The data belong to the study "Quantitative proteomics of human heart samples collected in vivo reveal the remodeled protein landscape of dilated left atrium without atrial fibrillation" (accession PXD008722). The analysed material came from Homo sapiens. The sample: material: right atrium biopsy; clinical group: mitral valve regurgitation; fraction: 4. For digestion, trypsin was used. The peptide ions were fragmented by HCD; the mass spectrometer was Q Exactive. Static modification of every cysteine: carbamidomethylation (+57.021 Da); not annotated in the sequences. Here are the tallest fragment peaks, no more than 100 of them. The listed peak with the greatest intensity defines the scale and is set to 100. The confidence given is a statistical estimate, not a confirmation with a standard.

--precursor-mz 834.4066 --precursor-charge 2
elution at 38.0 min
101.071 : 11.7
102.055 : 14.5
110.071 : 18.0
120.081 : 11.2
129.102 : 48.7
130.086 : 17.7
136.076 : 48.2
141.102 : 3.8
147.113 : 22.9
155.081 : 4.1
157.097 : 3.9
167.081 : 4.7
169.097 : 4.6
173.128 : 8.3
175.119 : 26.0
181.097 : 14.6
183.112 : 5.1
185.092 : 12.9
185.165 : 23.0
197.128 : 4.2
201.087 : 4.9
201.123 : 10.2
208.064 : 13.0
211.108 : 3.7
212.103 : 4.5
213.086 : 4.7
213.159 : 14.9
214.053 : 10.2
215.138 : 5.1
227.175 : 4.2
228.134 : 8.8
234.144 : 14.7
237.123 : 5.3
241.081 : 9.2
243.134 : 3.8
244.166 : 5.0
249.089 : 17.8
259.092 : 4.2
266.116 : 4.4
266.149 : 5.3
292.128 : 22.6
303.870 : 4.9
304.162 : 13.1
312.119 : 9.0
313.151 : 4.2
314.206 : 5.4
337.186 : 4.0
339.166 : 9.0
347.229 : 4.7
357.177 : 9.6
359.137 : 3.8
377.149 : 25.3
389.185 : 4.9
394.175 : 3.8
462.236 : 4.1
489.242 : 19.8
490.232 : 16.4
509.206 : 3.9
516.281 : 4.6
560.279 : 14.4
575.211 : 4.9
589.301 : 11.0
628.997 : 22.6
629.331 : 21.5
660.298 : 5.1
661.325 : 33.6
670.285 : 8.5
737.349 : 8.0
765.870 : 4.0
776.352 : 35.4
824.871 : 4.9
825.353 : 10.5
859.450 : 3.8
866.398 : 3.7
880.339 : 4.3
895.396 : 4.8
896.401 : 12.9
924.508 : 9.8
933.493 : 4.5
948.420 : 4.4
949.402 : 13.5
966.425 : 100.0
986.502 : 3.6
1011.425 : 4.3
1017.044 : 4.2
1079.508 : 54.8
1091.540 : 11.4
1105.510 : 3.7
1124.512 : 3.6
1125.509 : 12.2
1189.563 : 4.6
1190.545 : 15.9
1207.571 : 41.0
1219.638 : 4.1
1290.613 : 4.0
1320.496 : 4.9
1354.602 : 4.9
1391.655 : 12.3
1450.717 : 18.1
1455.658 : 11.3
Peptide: LVTM(ox)QIW(kyn)DTAGQER [fairly confident, 90%]
Elemental formula: C70H114N20O25S
Theoretical neutral mass: 1666.7985 Da
Error: +0.1 ppm
Bond coverage: 11 of 13
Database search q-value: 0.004
Source protein: Ras-related protein Rab-7a (RAB7A, P51149)
Position in protein: 56-69
Observed mass: 1666.799 Da
Order not fixed by the main ion series: L1-V2, G11-Q12
Annotated peaks: 101.071 -> Imm-Q | 102.055 -> Imm-E | 175.119 -> y1 | 185.165 -> a2 | 213.159 -> b2 | 304.162 -> y2 | 314.206 -> b3 | 359.137 -> internal-TM(ox)Q-H2O | 377.149 -> internal-TM(ox)Q | 389.185 -> internal-M(ox)QI | 489.242 -> y4 | 490.232 -> internal-TM(ox)QI | 560.279 -> y5 | 589.301 -> b5 | 661.325 -> y6 | 776.352 -> y7 | 948.420 -> y8-H2O | 949.402 -> y8-NH3 | 966.425 -> y8 | 1079.508 -> y9 | 1189.563 -> y10-H2O | 1190.545 -> y10-NH3 | 1207.571 -> y10 | 1290.613 -> y11-CH4SO | 1354.602 -> y11 | 1391.655 -> y12-CH4SO | 1455.658 -> y12